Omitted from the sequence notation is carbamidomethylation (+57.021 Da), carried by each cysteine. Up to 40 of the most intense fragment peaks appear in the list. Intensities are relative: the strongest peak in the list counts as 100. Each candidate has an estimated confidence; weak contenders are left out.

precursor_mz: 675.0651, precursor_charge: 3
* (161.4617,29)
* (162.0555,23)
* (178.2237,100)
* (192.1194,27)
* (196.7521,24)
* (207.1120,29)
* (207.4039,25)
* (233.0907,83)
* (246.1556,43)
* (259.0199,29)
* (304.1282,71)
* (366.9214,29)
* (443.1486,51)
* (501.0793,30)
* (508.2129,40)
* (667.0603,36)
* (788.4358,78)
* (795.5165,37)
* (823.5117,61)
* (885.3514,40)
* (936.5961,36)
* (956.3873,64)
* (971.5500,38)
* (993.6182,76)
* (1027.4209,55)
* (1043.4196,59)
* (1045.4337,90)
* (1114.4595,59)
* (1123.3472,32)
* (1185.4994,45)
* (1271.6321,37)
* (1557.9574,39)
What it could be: {"RLGVIGAGVIGLELGSVWAR": "good"}
PTMs: none
Chemical formula: C92H155N27O24
Monoisotopic mass: 2022.1738 Da
Bond coverage: 5 of 19
Measured neutral mass: 2022.173 Da
Fragment annotation:
ion	m/z
y2	246.16
y7	788.44
b9	823.51
b10	936.60
b11	993.62
a9	795.52

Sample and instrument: Protein cleavage by trypsin. Instrument: Orbitrap Fusion Lumos (fragmentation by HCD).